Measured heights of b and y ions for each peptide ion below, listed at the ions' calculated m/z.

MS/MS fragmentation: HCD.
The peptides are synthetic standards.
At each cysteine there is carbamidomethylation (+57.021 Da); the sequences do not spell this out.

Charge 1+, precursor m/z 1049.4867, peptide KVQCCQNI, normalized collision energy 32
1) pk 804.349 100 b6
2) pk 918.392 73 b7
3) pk 356.229 50 b3
4) pk 516.260 46 b4
5) pk 676.291 44 b5
6) pk 534.234 27 y4
7) pk 694.265 27 y5
8) pk 822.323 20 y6
9) pk 374.203 14 y3
10) pk 921.392 10 y7
11) pk 228.171 7 b2
12) pk 246.145 6 y2
13) pk 132.102 4 y1

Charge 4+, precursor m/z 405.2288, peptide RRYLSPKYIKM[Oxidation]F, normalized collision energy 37
1) pk 338.698 100 b5^2
2) pk 451.272 88 b7^2
3) pk 295.182 23 b4^2
4) pk 441.217 19 y3
5) pk 313.122 18 y2
6) pk 166.086 17 y1
7) pk 532.804 17 b8^2
8) pk 589.357 15 b4
9) pk 355.538 10 b8^3
10) pk 238.640 9 b3^2
11) pk 157.108 7 b2^2
12) pk 515.276 5 y8^2
13) pk 435.931 4 b10^3
14) pk 554.301 4 y4
15) pk 387.224 3 b6^2
16) pk 476.273 3 b3
17) pk 773.442 3 b6
18) pk 301.184 2 b7^3
19) pk 313.210 2 b2
20) pk 393.233 2 b9^3
21) pk 717.364 2 y5
22) pk 901.537 2 b7
23) pk 1064.600 1 b8

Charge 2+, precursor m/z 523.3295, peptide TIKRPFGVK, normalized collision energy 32
1) pk 831.520 100 y7
2) pk 147.113 80 y1
3) pk 899.546 60 b8
4) pk 416.264 39 y7^2
5) pk 703.425 31 y6
6) pk 800.478 28 b7
7) pk 472.806 24 y8^2
8) pk 215.139 21 b2
9) pk 547.324 20 y5
10) pk 499.335 18 b4
11) pk 450.271 16 y4
12) pk 303.203 12 y3
13) pk 246.181 10 y2
14) pk 743.456 9 b6
15) pk 400.742 3 b7^2
16) pk 944.604 3 y8
17) pk 372.232 2 b6^2

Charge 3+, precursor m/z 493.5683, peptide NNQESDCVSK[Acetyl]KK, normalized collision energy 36
1) pk 532.345 100 y4
2) pk 497.255 56 y8^2
3) pk 396.226 47 y6^2
4) pk 275.208 38 y2
5) pk 147.113 35 y1
6) pk 453.739 33 y7^2
7) pk 791.444 29 y6
8) pk 445.313 28 y3
9) pk 631.414 27 y5
10) pk 229.093 25 b2
11) pk 993.503 17 y8
12) pk 561.777 16 y9^2
13) pk 906.471 15 y7
14) pk 266.676 8 y4^2

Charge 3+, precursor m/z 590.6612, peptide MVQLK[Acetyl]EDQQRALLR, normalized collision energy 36
1) pk 770.434 100 y12^2
2) pk 706.404 94 y11^2
3) pk 649.862 68 y10^2
4) pk 442.775 64 y7^2
5) pk 564.810 49 y9^2
6) pk 175.119 29 y1
7) pk 500.288 28 y8^2
8) pk 819.968 28 y13^2
9) pk 231.116 17 b2
10) pk 359.175 14 b3
11) pk 472.324 10 y4
12) pk 401.287 5 y3
13) pk 884.542 5 y7
14) pk 288.203 4 y2

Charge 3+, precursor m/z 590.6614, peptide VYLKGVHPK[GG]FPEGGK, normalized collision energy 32
1) pk 487.251 100 y5
2) pk 754.423 74 y13^2
3) pk 697.881 65 y12^2
4) pk 973.510 54 y8
5) pk 634.320 38 y6
6) pk 633.833 34 y11^2
7) pk 263.139 31 b2
8) pk 261.156 30 y3
9) pk 835.954 22 y14^2
10) pk 797.467 20 b7
11) pk 755.414 13 b12^2
12) pk 147.113 11 y1
13) pk 555.788 10 y9^2
14) pk 204.134 8 y2
15) pk 876.457 6 y7
16) pk 1110.569 6 y9
17) pk 660.408 5 b6
18) pk 561.340 4 b5
19) pk 1266.659 4 y11
20) pk 390.198 3 y4
21) pk 568.832 3 b9^2
22) pk 376.223 2 b3
23) pk 399.237 2 b7^2
24) pk 605.322 2 y10^2
25) pk 812.436 2 b14^2
26) pk 1209.637 2 y10

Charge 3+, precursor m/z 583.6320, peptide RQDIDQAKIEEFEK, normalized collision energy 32
1) pk 628.305 100 b5
2) pk 827.401 75 b7
3) pk 794.393 63 y6
4) pk 756.363 49 b6
5) pk 147.113 42 y1
6) pk 681.309 37 y5
7) pk 400.194 36 b3
8) pk 513.278 25 b4
9) pk 922.488 22 y7
10) pk 423.224 20 y3
11) pk 534.793 17 b9^2
12) pk 663.836 15 b11^2
13) pk 276.155 14 y2
14) pk 955.496 14 b8
15) pk 461.748 13 y7^2
16) pk 737.370 10 b12^2
17) pk 993.525 10 y8
18) pk 599.315 9 b10^2
19) pk 561.295 8 y9^2
20) pk 314.656 7 b5^2
21) pk 497.266 7 y8^2
22) pk 801.892 7 b13^2
23) pk 285.167 6 b2
24) pk 675.351 6 y11^2
25) pk 378.685 4 b6^2
26) pk 414.204 3 b7^2
27) pk 478.251 3 b8^2
28) pk 1068.580 3 b9
29) pk 618.809 1 y10^2

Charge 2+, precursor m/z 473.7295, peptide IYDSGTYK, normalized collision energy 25
1) pk 670.304 100 y6
2) pk 833.368 61 y7
3) pk 277.155 26 b2
4) pk 555.277 15 y5
5) pk 310.176 4 y2
6) pk 392.182 4 b3
7) pk 417.187 3 y7^2
8) pk 468.245 3 y4
9) pk 147.113 2 y1

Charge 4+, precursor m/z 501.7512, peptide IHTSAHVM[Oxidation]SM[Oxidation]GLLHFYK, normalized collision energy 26
1) pk 585.285 100 y15^3
2) pk 251.150 36 b2
3) pk 592.763 24 b11^2
4) pk 630.971 24 y16^3
5) pk 594.303 16 y4
6) pk 649.305 16 b12^2
7) pk 707.388 16 y5
8) pk 453.226 12 y11^3
9) pk 516.587 12 b14^3
10) pk 619.964 12 b16^3
11) pk 629.802 12 y10^2
12) pk 297.655 8 y4^2
13) pk 310.176 8 y2
14) pk 324.167 8 b6^2
15) pk 457.245 8 y3
16) pk 565.610 8 b15^3
17) pk 647.326 8 b6
18) pk 679.336 8 y11^2
19) pk 354.197 4 y5^2
20) pk 551.602 4 y14^3

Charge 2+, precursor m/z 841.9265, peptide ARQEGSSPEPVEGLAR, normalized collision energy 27
1) pk 942.428 100 b9
2) pk 416.262 98 y4
3) pk 741.425 93 y7
4) pk 1198.606 78 y12
5) pk 485.247 75 b4
6) pk 1267.591 67 b12
7) pk 967.521 46 y9
8) pk 175.119 40 y1
9) pk 1508.734 30 b15
10) pk 1455.707 29 y14
11) pk 228.146 28 b2
12) pk 806.408 17 y15^2
13) pk 569.778 12 b11^2
14) pk 716.332 12 b7
15) pk 1054.553 12 y10

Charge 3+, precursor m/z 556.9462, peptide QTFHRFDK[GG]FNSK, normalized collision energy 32
1) pk 720.363 100 y10^2
2) pk 646.828 73 y9^2
3) pk 578.299 44 y8^2
4) pk 147.113 43 y1
5) pk 234.145 40 y2
6) pk 770.886 39 y11^2
7) pk 737.394 29 y5
8) pk 761.863 23 b11^2
9) pk 495.256 22 y4
10) pk 348.188 20 y3
11) pk 230.114 13 b2
12) pk 999.489 12 y7
13) pk 932.437 11 b7
14) pk 852.421 10 y6
15) pk 661.325 7 b9^2
16) pk 409.209 4 b6^2
17) pk 466.722 4 b7^2
18) pk 718.347 4 b10^2
19) pk 817.410 4 b6

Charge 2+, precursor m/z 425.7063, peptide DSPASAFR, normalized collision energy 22
1) pk 324.677 100 y6^2
2) pk 648.346 20 y6
3) pk 480.257 12 y4
4) pk 551.294 10 y5
5) pk 203.066 6 b2
6) pk 393.224 3 y3
7) pk 368.193 2 y7^2
8) pk 322.187 1 y2

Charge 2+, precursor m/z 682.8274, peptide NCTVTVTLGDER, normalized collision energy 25
1) pk 890.458 100 y8
2) pk 275.081 72 b2
3) pk 690.342 63 y6
4) pk 1090.574 59 y10
5) pk 989.526 41 y9
6) pk 789.410 29 y7
7) pk 476.210 27 y4
8) pk 376.129 21 b3
9) pk 304.162 17 y2
10) pk 589.294 14 y5
11) pk 475.197 11 b4
12) pk 576.245 7 b5
13) pk 625.806 4 y11^2
14) pk 419.188 3 y3
15) pk 675.313 3 b6
16) pk 175.119 2 y1
17) pk 776.361 2 b7
18) pk 889.445 1 b8